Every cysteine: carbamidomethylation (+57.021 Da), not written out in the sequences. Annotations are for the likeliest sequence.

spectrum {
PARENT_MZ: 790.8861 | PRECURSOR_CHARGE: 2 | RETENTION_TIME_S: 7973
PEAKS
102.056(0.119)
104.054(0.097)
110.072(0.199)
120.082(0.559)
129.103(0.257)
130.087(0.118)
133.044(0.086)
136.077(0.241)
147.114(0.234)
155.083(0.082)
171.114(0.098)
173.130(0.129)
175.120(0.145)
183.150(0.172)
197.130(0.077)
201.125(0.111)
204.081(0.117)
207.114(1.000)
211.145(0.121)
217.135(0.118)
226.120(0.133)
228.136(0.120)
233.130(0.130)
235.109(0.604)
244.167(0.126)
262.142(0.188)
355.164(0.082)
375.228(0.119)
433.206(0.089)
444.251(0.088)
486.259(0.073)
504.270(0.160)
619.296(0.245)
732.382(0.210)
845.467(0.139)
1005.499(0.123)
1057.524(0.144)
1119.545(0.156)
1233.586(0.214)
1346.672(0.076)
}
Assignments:
ion	m/z
immonium E	102.06
immonium F	120.08
y1-H2O	129.10
y1-NH3	130.09
immonium C(cam)	133.04
y1	147.11
a2	207.11
internal LN	228.14
b2	235.11
y2	262.14
y3	375.23
y4-H2O	486.26
y4	504.27
y5	619.30
y6	732.38
y7	845.47
y8	1005.50
y9	1119.55
y10	1233.59
y11	1346.67
Peptide call: SFLNNCLLDELDK
Probability correct: 99%
Modifications: only the fixed ones | Elemental formula: C68H109N17O24S | Precursor error: +1.5 ppm | Intensity explained: 66% | Bond coverage: 11 of 12 | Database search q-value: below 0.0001 | Protein match: Kynurenine 3-monooxygenase (BNA4, Q5A7M3) | Position in protein: 116-128 | Taxon: Candida albicans

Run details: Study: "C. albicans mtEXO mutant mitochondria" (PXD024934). Taxonomy: Candida albicans. Proteolysis was carried out with trypsin. Acquisition: HCD on LTQ Orbitrap Elite.